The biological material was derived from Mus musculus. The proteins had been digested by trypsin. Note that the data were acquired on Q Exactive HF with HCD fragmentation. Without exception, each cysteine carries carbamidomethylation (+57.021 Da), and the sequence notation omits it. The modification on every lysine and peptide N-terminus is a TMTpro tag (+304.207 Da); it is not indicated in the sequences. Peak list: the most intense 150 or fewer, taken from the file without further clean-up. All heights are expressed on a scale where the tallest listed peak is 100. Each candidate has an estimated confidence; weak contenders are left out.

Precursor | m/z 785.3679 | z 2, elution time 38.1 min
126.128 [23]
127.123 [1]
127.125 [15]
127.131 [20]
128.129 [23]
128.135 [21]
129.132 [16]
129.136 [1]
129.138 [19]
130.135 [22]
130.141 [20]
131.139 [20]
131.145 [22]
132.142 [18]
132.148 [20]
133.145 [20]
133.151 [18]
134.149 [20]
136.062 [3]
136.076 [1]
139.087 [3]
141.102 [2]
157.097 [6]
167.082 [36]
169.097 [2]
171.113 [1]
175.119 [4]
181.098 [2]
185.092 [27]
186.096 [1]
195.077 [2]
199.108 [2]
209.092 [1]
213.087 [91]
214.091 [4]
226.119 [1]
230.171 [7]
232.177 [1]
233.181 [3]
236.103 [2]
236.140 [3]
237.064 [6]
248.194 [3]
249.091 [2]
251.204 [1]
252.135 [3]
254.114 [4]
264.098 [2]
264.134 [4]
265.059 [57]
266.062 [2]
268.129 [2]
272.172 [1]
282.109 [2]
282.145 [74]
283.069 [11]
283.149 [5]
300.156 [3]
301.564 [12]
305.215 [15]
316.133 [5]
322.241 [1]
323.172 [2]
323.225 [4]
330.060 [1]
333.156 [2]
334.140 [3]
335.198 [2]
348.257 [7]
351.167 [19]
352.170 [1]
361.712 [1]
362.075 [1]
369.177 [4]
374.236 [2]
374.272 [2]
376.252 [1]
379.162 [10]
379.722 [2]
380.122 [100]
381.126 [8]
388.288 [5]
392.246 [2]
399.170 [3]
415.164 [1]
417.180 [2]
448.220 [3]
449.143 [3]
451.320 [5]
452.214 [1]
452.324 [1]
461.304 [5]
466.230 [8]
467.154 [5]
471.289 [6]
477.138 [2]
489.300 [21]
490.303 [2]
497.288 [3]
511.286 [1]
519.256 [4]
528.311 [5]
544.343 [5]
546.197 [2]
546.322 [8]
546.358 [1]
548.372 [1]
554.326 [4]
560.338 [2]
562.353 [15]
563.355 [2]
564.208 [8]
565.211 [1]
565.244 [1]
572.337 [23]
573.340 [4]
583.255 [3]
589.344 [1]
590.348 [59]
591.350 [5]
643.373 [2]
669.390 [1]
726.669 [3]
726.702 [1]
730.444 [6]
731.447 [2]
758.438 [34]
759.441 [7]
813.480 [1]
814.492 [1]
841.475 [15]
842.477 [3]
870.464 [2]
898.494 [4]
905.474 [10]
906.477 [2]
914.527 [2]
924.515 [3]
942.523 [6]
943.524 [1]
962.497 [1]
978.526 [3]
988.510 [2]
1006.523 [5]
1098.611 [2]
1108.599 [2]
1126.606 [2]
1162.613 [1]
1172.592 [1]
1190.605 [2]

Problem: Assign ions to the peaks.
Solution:
  126.128 tag reporter
  127.123 tag reporter
  127.125 tag reporter
  127.131 tag reporter
  128.129 tag reporter
  128.135 tag reporter
  129.132 tag reporter
  129.136 tag reporter
  129.138 tag reporter
  130.135 tag reporter
  130.141 tag reporter
  131.139 tag reporter
  131.145 tag reporter
  132.142 tag reporter
  132.148 tag reporter
  133.145 tag reporter
  133.151 tag reporter
  134.149 tag reporter
  141.102 internal PA-CO
  169.097 internal PA
  171.113 internal TP-CO
  181.098 internal TP-H2O
  185.092 y2-H3PO4
  186.096 y2-H3PO4 iso1
  199.108 internal TP
  249.091 internal M[+15.9949]T
  265.059 y2-H2O
  266.062 y2-H2O iso1
  282.145 y3-H3PO4
  283.069 y2
  283.149 y3-H3PO4 iso1
  305.215 tag ion
  316.133 internal PAM[+15.9949]
  369.177 y4-H3PO4
  374.272 a1
  380.122 y3
  381.126 y3 iso1
  417.180 internal TPAM[+15.9949]
  449.143 y4-H2O
  461.304 a2
  466.230 y5-H3PO4
  467.154 y4
  471.289 b2-H2O
  489.300 b2
  490.303 b2 iso1
  546.197 y5-H2O
  562.353 a3
  563.355 a3 iso1
  564.208 y5
  565.211 y5 iso1
  572.337 b3-H2O
  573.340 b3-H2O iso1
  590.348 b3
  591.350 b3 iso1
  669.390 b4-H2O
  730.444 a5
  731.447 a5 iso1
  758.438 b5
  759.441 b5 iso1
  841.475 b6-CH4SO
  842.477 b6-CH4SO iso1
  905.474 b6
  906.477 b6 iso1
  942.523 b7-CH4SO
  943.524 b7-CH4SO iso1
  978.526 a7
  988.510 b7-H2O
  1006.523 b7
  1126.606 b9-CH4SO
  1162.613 a9
  1172.592 b9-H2O
  1190.605 b9

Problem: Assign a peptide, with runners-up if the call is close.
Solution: PSTPAM[+15.9949]TPSPS[+79.9663]P
Match probability: 98%

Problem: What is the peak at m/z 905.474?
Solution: The peak at m/z 905.474 is the ion b6, which here means the first 6 residues (PSTPAM), charge 1+.